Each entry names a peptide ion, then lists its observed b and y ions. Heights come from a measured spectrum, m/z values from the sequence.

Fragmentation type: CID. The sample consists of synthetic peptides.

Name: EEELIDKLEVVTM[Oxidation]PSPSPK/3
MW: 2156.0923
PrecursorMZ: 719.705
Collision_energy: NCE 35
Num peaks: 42
244.166 30 y2
259.092 20 b2
306.671 30 y6++
331.198 10 y3
380.189 30 y7++
428.250 70 y4
429.216 40 b7++
430.713 140 y8++
480.247 70 y9++
485.758 20 b8++
501.219 30 b4
515.282 20 y5
529.781 40 y10++
550.280 40 b9++
594.302 50 y11++
599.814 100 b10++
612.335 999 y6
614.303 100 b5
649.348 200 b11++
650.844 40 y12++
699.872 190 b12++
729.330 40 b6
759.371 210 y7
772.405 80 y14++
773.389 549 b13++
821.916 20 b14++
828.948 90 y15++
857.425 40 b7
860.418 300 y8
865.432 180 b15++
885.490 50 y16++
913.958 30 b16++
950.011 100 y17++
957.474 170 b17++
959.487 120 y9
970.509 50 b8
1006.001 20 b18++
1014.532 30 y18++
1058.555 30 y10
1099.552 50 b9
1198.620 90 b10
1297.689 60 b11

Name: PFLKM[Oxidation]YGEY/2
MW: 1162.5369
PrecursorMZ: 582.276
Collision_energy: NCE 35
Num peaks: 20
182.081 120 y1
245.128 300 b2
311.124 40 y2
358.213 150 b3
368.145 40 y3
398.707 20 b6++
427.217 40 b7++
460.215 220 y7++
486.307 60 b4
491.739 999 b8++
531.209 50 y4
533.749 60 y8++
633.343 40 b5
678.244 50 y5
796.406 140 b6
806.339 260 y6
853.428 210 b7
919.423 519 y7
982.470 300 b8
1066.491 120 y8

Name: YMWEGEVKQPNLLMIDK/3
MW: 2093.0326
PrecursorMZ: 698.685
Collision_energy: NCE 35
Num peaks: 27
262.140 10 y2
295.111 60 b2
472.268 90 y8++
481.190 40 b3
506.264 20 y4
536.297 10 y9++
576.263 50 b9++
600.344 230 y10++
610.233 70 b4
619.348 40 y5
649.879 110 y11++
667.254 30 b5
681.811 110 b11++
714.400 30 y12++
732.432 20 y6
738.353 20 b12++
742.911 330 y13++
796.297 30 b6
807.432 240 y14++
895.365 40 b7
900.472 999 y15++
916.957 60 b15++
943.528 120 y8
965.992 60 y16++
1023.460 30 b8
1071.587 20 y9
1151.519 30 b9

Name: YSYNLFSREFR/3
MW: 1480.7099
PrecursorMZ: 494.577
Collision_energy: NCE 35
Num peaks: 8
251.103 70 b2
347.685 30 y5++
421.219 90 y6++
477.761 30 y7++
534.783 90 y8++
607.331 10 y4
616.315 999 y9++
659.831 549 y10++

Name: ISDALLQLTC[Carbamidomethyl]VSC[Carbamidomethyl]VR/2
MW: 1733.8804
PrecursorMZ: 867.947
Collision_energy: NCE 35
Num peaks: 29
274.187 70 y2
316.150 20 b3
387.187 80 b4
434.218 480 y3
441.202 20 y7++
500.271 190 b5
521.250 859 y4
613.356 240 b6
618.315 30 y10++
620.318 280 y5
674.857 10 y11++
710.376 40 y12++
741.414 350 b7
767.889 30 y13++
780.349 729 y6
811.405 20 y14++
854.498 450 b8
881.397 999 y7
955.546 180 b9
994.481 679 y8
1115.577 120 b10
1122.539 719 y9
1214.645 430 b11
1235.624 420 y10
1301.677 310 b12
1348.708 90 y11
1419.745 10 y12
1461.708 70 b13
1560.776 180 b14

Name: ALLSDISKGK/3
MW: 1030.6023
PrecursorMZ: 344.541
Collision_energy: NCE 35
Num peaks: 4
185.128 110 b2
367.706 50 y7++
424.248 999 y8++
480.790 20 y9++

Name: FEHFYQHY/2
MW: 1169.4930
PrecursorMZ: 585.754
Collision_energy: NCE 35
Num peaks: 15
182.081 30 y1
277.118 40 b2
319.140 120 y2
414.177 160 b3
447.199 20 y3
447.698 999 y6++
495.217 519 b7++
512.220 50 y7++
561.246 70 b4
610.262 150 y4
724.309 50 b5
757.330 280 y5
852.367 130 b6
894.389 150 y6
989.426 70 b7

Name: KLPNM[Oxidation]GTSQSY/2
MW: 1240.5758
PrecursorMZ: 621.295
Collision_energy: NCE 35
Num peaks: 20
182.081 50 y1
242.186 230 b2
269.113 390 y2
379.697 70 b7++
397.172 50 y3
453.282 60 b4
484.204 110 y4
487.242 120 b9++
530.758 999 b10++
585.251 40 y5
600.317 110 b5
642.273 80 y6
657.339 30 b6
758.387 290 b7
789.308 80 y7
845.419 230 b8
903.351 40 y8
973.477 749 b9
1000.404 769 y9
1060.509 150 b10

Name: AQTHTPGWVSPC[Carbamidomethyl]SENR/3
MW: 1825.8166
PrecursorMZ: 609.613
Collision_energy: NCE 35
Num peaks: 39
175.119 10 y1
209.606 20 y3++
253.122 10 y4++
289.162 40 y2
301.151 20 b3
318.659 20 b6++
333.137 40 y5++
347.169 40 b7++
381.664 999 y6++
418.204 40 y3
425.180 819 y7++
438.210 40 b4
440.209 170 b8++
474.714 190 y8++
489.743 729 b9++
505.237 120 y4
533.259 999 b10++
539.257 90 b5
567.753 70 y9++
581.786 160 b11++
596.264 90 y10++
636.310 30 b6
644.791 30 y11++
661.801 40 b12++
665.267 110 y5
693.331 40 b7
695.314 40 y12++
705.317 100 b13++
762.320 969 y6
763.844 90 y13++
769.838 30 b14++
814.368 110 y14++
826.860 30 b15++
849.352 579 y7
878.397 20 y15++
879.411 160 b8
948.420 120 y8
978.479 310 b9
1065.511 220 b10

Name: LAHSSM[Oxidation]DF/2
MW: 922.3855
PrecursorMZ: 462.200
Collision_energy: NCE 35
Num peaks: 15
166.086 300 y1
185.128 10 b2
281.113 370 y2
322.187 120 b3
379.661 749 b7++
405.658 20 y7++
409.219 90 b4
428.149 40 y3
496.251 40 b5
515.181 40 y4
602.213 90 y5
643.287 629 b6
739.272 40 y6
758.314 999 b7
810.309 20 y7

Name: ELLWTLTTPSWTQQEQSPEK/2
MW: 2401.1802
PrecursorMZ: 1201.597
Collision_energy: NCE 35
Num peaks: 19
373.208 10 y3
460.240 10 y4
643.345 20 b5
717.341 10 y6
756.429 20 b6
845.400 20 y7
857.477 20 b7
958.524 40 b8
973.458 20 y8
1023.992 30 y17++
1074.506 70 y9
1080.534 10 y18++
1260.585 30 y10
1347.618 20 y11
1444.670 999 y12
1545.718 200 y13
1646.766 150 y14
1759.850 40 y15
1860.897 40 y16

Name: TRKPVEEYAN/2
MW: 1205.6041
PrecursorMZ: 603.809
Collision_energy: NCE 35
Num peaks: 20
258.156 90 b2
356.211 60 b6++
367.161 30 y3
386.251 80 b3
420.732 70 b7++
475.235 60 y8++
483.304 30 b4
496.204 40 y4
502.264 490 b8++
537.783 999 b9++
553.285 100 y9++
582.372 410 b5
625.246 60 y5
711.415 250 b6
724.315 20 y6
821.368 60 y7
840.457 230 b7
949.463 50 y8
1003.521 40 b8
1074.558 20 b9

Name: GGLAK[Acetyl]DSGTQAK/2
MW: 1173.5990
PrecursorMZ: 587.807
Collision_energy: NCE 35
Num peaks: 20
218.150 70 y2
228.134 100 b3
299.171 170 b4
346.208 60 y3
438.725 80 y8++
447.256 90 y4
469.277 450 b5
474.243 410 y9++
504.278 170 y5
530.785 220 y10++
559.296 20 y11++
591.310 20 y6
671.336 80 b7
706.337 999 y7
728.357 40 b8
829.405 50 b9
876.442 529 y8
947.479 190 y9
957.464 100 b10
1028.501 130 b11